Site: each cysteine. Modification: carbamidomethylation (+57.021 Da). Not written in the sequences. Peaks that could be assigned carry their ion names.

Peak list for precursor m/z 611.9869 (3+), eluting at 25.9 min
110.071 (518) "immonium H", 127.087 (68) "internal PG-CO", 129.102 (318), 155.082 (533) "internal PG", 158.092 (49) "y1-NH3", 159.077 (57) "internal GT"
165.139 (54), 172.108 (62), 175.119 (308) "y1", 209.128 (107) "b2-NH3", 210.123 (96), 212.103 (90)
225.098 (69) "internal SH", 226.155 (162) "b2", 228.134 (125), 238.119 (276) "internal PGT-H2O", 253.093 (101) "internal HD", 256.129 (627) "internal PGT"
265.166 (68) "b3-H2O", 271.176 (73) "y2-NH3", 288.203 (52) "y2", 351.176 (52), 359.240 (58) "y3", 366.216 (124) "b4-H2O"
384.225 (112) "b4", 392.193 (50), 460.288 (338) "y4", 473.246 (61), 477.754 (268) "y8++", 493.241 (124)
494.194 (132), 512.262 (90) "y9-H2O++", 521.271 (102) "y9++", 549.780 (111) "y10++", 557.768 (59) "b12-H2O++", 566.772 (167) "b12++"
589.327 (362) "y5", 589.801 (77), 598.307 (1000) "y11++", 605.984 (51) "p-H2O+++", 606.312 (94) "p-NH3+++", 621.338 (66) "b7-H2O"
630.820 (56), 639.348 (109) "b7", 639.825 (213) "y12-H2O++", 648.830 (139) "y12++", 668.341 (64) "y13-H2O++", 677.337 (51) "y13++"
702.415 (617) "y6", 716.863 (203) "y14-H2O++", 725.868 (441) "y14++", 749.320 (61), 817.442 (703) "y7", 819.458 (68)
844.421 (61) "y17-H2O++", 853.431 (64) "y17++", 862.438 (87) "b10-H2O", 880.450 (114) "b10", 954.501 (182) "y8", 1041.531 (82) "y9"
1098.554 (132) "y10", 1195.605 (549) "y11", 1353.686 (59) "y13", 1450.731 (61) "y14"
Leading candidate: KPGTPGTPGSHDLETALR
Conf.: 0.99
Modifications: none
Theoretical neutral mass: 1832.9381 Da
Measured neutral mass: 1832.939 Da
Order taken from the database: G3-T4

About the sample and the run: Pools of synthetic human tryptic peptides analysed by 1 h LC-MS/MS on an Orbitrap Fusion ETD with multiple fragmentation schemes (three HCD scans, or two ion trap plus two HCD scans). The sample: run type: standard. The method of fragmentation was HCD. Sample: chemically synthesised peptides.